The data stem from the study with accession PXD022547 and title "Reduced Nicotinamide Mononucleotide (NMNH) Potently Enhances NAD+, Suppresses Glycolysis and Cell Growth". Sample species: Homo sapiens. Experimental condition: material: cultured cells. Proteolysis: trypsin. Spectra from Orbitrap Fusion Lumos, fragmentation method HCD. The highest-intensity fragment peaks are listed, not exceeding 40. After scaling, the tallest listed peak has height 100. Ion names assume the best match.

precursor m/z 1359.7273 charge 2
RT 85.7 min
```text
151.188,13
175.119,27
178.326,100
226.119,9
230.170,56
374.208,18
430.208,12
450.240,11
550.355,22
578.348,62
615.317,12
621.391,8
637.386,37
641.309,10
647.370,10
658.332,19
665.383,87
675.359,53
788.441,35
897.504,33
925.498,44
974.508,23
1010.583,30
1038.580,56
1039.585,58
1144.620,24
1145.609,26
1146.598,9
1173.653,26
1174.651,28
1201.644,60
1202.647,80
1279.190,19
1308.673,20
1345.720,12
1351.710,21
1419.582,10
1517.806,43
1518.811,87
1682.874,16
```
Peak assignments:
y(1) +R 175.119
y(4) +GFA 450.240
y(6) +PQ 675.359
y(7) +L 788.441
y(9) +GE 974.508
y(11) +GL 1144.620
y(14) +PLY 1517.806
b(3) +YGK[TMT6plex] 578.348
b(4) +S 665.383
b(6) +PY 925.498
b(7) +L 1038.580
b(8) +Y 1201.644
y(6)-NH3 658.332
b(4)-H2O 647.370
a(3) 550.355
a(4) 637.386
a(6) 897.504
a(7) 1010.583
a(8) 1173.653
int(PQ) 226.119
int(PYL) 374.208
int(PQGF) 430.208
cleaved tag 230.170
b(7) iso1 1039.585
a(8) iso1 1174.651
b(8) iso1 1202.647
Peptide call: YGK[TMT6plex]SPYLYPLYGLGELPQGFAR
How sure: 99%
Molecular formula: C128[13C]4H193N28[15N]O33 | Theoretical neutral mass: 2717.4420 Da | Precursor error: -0.7 ppm | Share of listed intensity explained: 73% | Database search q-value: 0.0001 | Neutral mass: 2717.440 Da | Residues whose order the peaks leave open: Y1-K3, P5-Y6, P9-Y11, G12-L13, G14-E15, P17-Q18, G19-A21